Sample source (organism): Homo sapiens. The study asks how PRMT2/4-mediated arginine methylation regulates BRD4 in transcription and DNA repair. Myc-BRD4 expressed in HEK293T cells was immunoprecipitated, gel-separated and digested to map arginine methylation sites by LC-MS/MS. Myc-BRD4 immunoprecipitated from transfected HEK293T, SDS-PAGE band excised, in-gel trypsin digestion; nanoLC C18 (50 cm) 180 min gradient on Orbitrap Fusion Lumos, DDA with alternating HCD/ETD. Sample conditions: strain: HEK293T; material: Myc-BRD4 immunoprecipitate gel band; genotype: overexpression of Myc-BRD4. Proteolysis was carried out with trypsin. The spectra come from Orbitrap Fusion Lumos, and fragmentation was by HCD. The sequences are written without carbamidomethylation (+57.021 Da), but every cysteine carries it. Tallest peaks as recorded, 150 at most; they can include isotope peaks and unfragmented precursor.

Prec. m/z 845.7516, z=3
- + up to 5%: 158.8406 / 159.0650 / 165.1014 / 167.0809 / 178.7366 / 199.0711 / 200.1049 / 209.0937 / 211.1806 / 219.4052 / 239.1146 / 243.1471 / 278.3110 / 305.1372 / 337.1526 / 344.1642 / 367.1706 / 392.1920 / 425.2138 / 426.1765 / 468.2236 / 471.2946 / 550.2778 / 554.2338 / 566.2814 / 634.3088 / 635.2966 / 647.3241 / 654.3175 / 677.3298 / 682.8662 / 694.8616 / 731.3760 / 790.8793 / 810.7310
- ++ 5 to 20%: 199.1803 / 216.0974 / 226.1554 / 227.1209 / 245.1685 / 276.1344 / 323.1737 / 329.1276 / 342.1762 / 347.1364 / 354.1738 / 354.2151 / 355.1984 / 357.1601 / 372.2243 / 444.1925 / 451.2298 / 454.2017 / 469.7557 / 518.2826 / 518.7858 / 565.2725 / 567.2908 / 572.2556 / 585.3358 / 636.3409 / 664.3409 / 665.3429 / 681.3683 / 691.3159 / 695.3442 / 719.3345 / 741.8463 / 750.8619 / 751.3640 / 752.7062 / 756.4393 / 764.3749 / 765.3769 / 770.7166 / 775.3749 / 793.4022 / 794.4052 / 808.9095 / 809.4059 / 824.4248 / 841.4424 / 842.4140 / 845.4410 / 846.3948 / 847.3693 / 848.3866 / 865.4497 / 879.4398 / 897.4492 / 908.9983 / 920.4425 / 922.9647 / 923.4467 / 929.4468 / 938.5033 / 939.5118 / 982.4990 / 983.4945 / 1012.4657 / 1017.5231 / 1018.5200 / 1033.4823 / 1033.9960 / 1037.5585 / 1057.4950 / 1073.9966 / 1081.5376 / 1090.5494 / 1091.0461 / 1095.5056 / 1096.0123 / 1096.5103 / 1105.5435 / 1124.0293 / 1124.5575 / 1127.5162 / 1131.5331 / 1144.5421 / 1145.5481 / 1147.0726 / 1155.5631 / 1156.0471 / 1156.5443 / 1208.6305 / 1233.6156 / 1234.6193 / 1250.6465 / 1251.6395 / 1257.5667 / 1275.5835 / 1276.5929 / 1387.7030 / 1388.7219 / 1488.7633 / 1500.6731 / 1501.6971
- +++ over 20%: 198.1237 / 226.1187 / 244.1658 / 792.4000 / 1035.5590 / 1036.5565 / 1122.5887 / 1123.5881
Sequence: PQMSQFQSLTHQSPPQQNVQPK
Match confidence: confident, 99%
Close rivals: nothing close
Chemical formula: C109H171N33O35S
Theoretical neutral mass: 2534.2336 Da
Mass error: -0.3 ppm
Share of listed intensity explained: 61%
Backbone bonds with an ion: 16 of 21
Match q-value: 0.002
Order not shown by the fragments: P1-Q2, F6-Q7, S8-L9, P21-K22
Explained peaks:
244.1658  y2 +PK
372.2243  y3 +Q
471.2946  y4 +V
585.3358  y5 +N
841.4424  y7 +QQ
938.5033  y8 +P
469.7557  y8++
1035.5590  y9 +P
518.2826  y9++
1122.5887  y10 +S
1250.6465  y11 +Q
1387.7030  y12 +H
1488.7633  y13 +T
982.4990  y17++
1155.5631  y20++ +MSQ
770.7166  y20+++
226.1187  b2 +PQ
357.1601  b3 +M
444.1925  b4 +S
572.2556  b5 +Q
847.3693  b7 +FQ
1500.6731  b13
750.8619  b13++
226.1554  y2-H2O
354.2151  y3-H2O
355.1984  y3-NH3
824.4248  y7-NH3
1018.5200  y9-NH3
1105.5435  y10-NH3
1233.6156  y11-NH3
1081.5376  y19-NH3++
1147.0726  y20-NH3++
209.0937  b2-NH3
426.1765  b4-H2O
554.2338  b5-H2O
1131.5331  b10-NH3
634.3088  b11-H2O++
741.8463  b13-H2O++
1073.9966  b19-NH3++
198.1237  a2
216.0974  int. SQ
239.1146  int. TH
276.1344  int. QF
323.1737  int. PPQ
329.1276  int. QMS-H2O
342.1762  int. QNV
347.1364  int. QMS
367.1706  int. THQ
451.2298  int. PPQQ
454.2017  int. THQS
468.2236  int. PQQN
565.2725  int. PPQQN
567.2908  int. PQQNV
664.3409  int. PPQQNV
695.3442  int. PQQNVQ
227.1209  b2 iso1
245.1685  y2 iso1
518.7858  y9++ iso1
566.2814  int. PPQQN iso1
665.3429  int. PPQQNV iso1
939.5118  y8 iso1
1036.5565  y9 iso1
1037.5585  y9 iso2
1123.5881  y10 iso1
1234.6193  y11-NH3 iso1
1251.6395  y11 iso1